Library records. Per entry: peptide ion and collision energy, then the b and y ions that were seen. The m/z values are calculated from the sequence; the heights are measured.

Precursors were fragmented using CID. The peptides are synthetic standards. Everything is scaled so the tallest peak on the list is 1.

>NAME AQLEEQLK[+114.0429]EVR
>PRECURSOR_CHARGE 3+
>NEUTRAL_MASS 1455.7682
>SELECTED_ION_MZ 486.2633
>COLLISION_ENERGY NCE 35
ProductMz	Height	label
175.119	0.020	y1
200.103	0.100	b2
274.187	0.040	y2
313.187	0.030	b3
323.188	0.030	y4^2
379.730	0.040	y5^2
403.230	0.060	y3
442.230	0.030	b4
443.759	0.020	y6^2
508.280	0.030	y7^2
571.272	0.010	b5
572.801	0.110	y8^2
592.301	0.010	b9^2
629.344	1.000	y9^2
645.368	0.040	y4
699.331	0.020	b6
758.452	0.010	y5
812.415	0.010	b7

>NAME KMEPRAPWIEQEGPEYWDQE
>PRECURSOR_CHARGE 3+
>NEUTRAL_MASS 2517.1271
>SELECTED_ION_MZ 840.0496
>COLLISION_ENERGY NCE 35
ProductMz	Height	label
276.119	0.020	y2
357.192	0.020	b6^2
389.185	0.020	b3
391.146	0.060	y3
498.758	0.070	b8^2
555.300	0.220	b9^2
577.225	0.090	y4
619.821	0.150	b10^2
642.339	0.020	b5
683.850	0.120	b11^2
713.376	0.020	b6
740.289	0.120	y5
748.372	0.660	b12^2
776.882	0.240	b13^2
810.429	0.020	b7
825.409	0.040	b14^2
869.331	0.010	y6
889.930	0.470	b15^2
966.384	0.090	y7
971.462	0.860	b16^2
996.508	0.020	b8
1016.955	0.020	y16^2
1023.405	0.170	y8
1064.501	1.000	b17^2
1065.482	0.520	y17^2
1109.592	0.010	b9
1122.015	0.590	b18^2
1130.003	0.020	y18^2
1152.448	0.050	y9
1186.044	0.490	b19^2
1195.523	0.010	y19^2
1280.507	0.050	y10
1409.549	0.070	y11
1522.633	0.020	y12

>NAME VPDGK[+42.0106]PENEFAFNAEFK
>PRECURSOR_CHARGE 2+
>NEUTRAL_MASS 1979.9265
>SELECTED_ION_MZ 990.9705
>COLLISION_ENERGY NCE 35
ProductMz	Height	label
294.181	0.030	y2
312.155	0.020	b3
423.224	0.040	y3
440.214	0.190	b8^2
494.261	0.070	y4
539.282	0.330	b5
608.304	0.080	y5
608.785	0.060	y10^2
613.788	0.010	b11^2
721.833	0.070	y12^2
755.372	0.100	y6
765.378	0.040	b7
779.862	0.100	b14^2
806.886	0.060	y13^2
826.409	0.080	y7
835.396	0.020	y14^2
844.384	0.010	b15^2
879.421	0.030	b8
892.910	0.020	y15^2
917.918	0.040	b16^2
941.436	0.410	y16^2
973.478	0.210	y8
1008.463	0.030	b9
1102.520	0.050	y9
1155.532	0.050	b10
1216.563	0.070	y10
1226.569	0.060	b11
1345.606	0.030	y11
1373.637	0.060	b12
1442.659	1.000	y12
1487.680	0.030	b13
1558.717	0.010	b14
1612.764	0.010	y13
1669.786	0.040	y14
1687.760	0.040	b15
1784.813	0.020	y15

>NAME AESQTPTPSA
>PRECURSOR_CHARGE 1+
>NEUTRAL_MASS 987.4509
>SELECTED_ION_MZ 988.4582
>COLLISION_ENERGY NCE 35
ProductMz	Height	label
375.187	0.020	y4
472.240	1.000	y5
517.225	0.170	b5
573.288	0.220	y6
614.278	0.030	b6
701.346	0.050	y7
715.326	0.450	b7
788.378	0.190	y8
812.378	0.030	b8
899.411	0.200	b9

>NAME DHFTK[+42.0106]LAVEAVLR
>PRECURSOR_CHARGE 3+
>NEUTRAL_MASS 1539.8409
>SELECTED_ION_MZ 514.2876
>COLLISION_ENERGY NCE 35
ProductMz	Height	label
175.119	0.060	y1
253.093	0.020	b2
288.203	0.260	y2
294.179	0.050	y5^2
336.161	0.010	b5^2
343.713	0.160	y6^2
379.232	0.110	y7^2
387.271	0.270	y3
392.703	0.120	b6^2
400.162	0.020	b3
428.222	0.550	b7^2
435.774	0.080	y8^2
458.309	0.390	y4
477.756	1.000	b8^2
542.277	0.440	b9^2
571.351	0.020	y10^2
577.796	0.420	b10^2
587.351	0.560	y5
627.330	0.230	b11^2
644.885	0.020	y11^2
671.315	0.060	b5
683.872	0.310	b12^2
686.420	0.300	y6
713.414	0.030	y12^2
757.457	0.070	y7
784.399	0.070	b6
855.436	0.220	b7
870.541	0.020	y8
954.504	0.040	b8

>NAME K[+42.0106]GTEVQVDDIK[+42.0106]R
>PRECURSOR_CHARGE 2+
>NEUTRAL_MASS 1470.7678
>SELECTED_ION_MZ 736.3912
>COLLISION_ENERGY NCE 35
ProductMz	Height	label
228.134	0.080	b2
329.182	0.080	b3
345.224	0.140	y2
392.714	0.010	b7^2
394.219	0.020	y6^2
458.309	0.340	y3
507.783	0.020	y8^2
557.293	0.230	b5
572.304	0.030	y9^2
573.336	0.300	y4
622.828	0.030	y10^2
649.335	0.260	b11^2
651.338	0.010	y11^2
685.352	0.210	b6
688.362	0.740	y5
784.420	0.220	b7
787.431	0.580	y6
899.447	0.190	b8
915.489	1.000	y7
1014.558	0.570	y8
1127.558	0.080	b10
1143.600	0.170	y9
1244.648	0.150	y10
1297.663	0.120	b11
1301.670	0.060	y11

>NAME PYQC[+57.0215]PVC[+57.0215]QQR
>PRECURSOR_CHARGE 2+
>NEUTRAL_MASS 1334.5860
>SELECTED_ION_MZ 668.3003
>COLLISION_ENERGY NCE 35
ProductMz	Height	label
261.123	0.110	b2
303.178	0.040	y2
345.671	0.050	y5^2
389.182	0.220	b3
394.198	0.130	y6^2
431.236	0.100	y3
474.213	0.050	y7^2
538.242	0.220	y8^2
549.213	0.270	b4
591.267	0.290	y4
619.774	0.130	y9^2
646.265	0.310	b5
690.335	0.100	y5
745.334	0.110	b6
787.388	1.000	y6
905.364	0.070	b7
947.419	0.740	y7
1033.423	0.050	b8
1075.477	0.260	y8
1161.482	0.080	b9
1238.541	0.020	y9

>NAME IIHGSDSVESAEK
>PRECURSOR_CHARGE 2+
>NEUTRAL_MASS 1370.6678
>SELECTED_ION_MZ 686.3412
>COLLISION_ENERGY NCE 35
ProductMz	Height	label
364.234	0.060	b3
434.225	0.030	y4
563.267	0.010	y5
573.257	1.000	y11^2
623.315	0.020	b6
629.799	0.050	y12^2
662.336	0.010	y6
749.368	0.030	y7
864.395	0.020	y8
938.458	0.020	b9
951.427	0.040	y9
1008.448	0.220	y10
1145.507	0.050	y11
1225.570	0.020	b12

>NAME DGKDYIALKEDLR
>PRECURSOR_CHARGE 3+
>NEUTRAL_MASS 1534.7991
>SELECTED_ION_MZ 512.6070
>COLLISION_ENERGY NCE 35
ProductMz	Height	label
175.119	0.020	y1
288.203	0.550	y2
330.687	0.020	y5^2
387.229	0.020	y6^2
403.230	0.020	y3
416.178	0.020	b4
422.748	0.020	y7^2
532.273	0.090	y4
560.822	0.060	y9^2
567.295	0.080	b10^2
579.241	0.020	b5
618.335	0.100	y10^2
624.809	1.000	b11^2
660.367	0.070	y5
692.325	0.030	b6
710.893	0.020	y12^2
763.362	0.050	b7
773.452	0.030	y6
844.489	0.020	y7
876.446	0.060	b8

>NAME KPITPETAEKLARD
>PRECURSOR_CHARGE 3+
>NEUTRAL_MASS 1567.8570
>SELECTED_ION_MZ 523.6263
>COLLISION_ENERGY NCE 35
ProductMz	Height	label
226.155	0.020	b2
301.685	0.030	y5^2
361.183	0.050	y3
366.206	0.010	y6^2
401.725	0.020	y7^2
419.737	0.020	b8^2
440.287	0.020	b4
452.248	0.280	y8^2
474.267	0.180	y4
484.258	0.010	b9^2
516.770	0.030	y9^2
548.306	0.010	b10^2
565.296	0.120	y10^2
602.362	0.080	y5
604.848	0.050	b11^2
615.820	0.370	y11^2
640.366	0.020	b12^2
666.382	0.060	b6
672.362	0.100	y12^2
720.888	1.000	y13^2
731.405	0.030	y6
767.430	0.030	b7
802.442	0.010	y7
838.467	0.020	b8
903.489	0.010	y8
967.509	0.030	b9
1129.585	0.060	y10

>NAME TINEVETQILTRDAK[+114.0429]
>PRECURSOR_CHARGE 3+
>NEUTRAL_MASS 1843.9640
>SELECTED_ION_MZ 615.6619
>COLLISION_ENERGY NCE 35
ProductMz	Height	label
215.139	0.070	b2
261.156	0.040	y1
329.182	0.010	b3
332.193	0.020	y2
409.230	0.010	y6^2
447.220	0.020	y3
458.225	0.020	b4
465.772	0.010	y7^2
529.801	0.010	y8^2
557.293	0.020	b5
580.325	0.020	y9^2
603.321	0.030	y4
644.846	0.060	y10^2
686.336	0.010	b6
694.381	0.110	y11^2
704.369	0.050	y5
757.396	0.040	b13^2
758.902	0.110	y12^2
787.383	0.010	b7
792.915	0.020	b14^2
815.923	1.000	y13^2
872.465	0.020	y14^2
915.442	0.020	b8
930.537	0.010	y7
1028.526	0.020	b9